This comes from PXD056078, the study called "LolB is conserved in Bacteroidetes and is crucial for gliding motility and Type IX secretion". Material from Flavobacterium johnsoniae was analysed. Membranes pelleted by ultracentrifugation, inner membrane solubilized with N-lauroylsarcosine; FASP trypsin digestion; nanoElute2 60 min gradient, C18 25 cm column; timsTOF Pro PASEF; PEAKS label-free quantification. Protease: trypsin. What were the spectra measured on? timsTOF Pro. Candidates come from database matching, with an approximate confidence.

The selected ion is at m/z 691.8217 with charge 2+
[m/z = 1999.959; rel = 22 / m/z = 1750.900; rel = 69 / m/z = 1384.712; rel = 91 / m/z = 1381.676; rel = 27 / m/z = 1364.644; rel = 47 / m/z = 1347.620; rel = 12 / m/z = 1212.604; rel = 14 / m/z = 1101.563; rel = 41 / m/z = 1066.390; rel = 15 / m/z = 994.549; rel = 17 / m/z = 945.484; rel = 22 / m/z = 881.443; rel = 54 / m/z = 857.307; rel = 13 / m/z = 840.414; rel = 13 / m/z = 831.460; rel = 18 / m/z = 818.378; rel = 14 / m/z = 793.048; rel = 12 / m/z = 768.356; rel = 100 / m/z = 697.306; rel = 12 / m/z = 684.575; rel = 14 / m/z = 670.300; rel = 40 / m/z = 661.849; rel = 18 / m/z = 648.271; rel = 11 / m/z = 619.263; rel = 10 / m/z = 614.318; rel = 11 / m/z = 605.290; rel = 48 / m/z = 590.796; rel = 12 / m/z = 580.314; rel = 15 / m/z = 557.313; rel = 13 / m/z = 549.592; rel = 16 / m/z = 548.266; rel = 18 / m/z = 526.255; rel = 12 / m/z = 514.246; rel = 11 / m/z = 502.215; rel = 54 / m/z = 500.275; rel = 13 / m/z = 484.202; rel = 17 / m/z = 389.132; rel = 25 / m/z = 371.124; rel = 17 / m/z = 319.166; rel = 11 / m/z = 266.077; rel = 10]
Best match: DSADLIYGGDTQK (prob. 99%)
Mods: none
Formula: C58H91N15O24
Error: -5.3 ppm
Bond coverage: 6 of 12
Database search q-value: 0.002
Protein match: RagB/SusD domain protein (Fjoh_0404, A5FMX2)
Precursor neutral mass: 1381.629 Da
Cleavage: one end was not made by the enzyme
Peak annotations:
371.12 b4-18
389.13 b4
484.20 b5-18
502.22 b5
548.27 y5
590.80 y11^2+
605.29 y6
768.36 y7
881.44 y8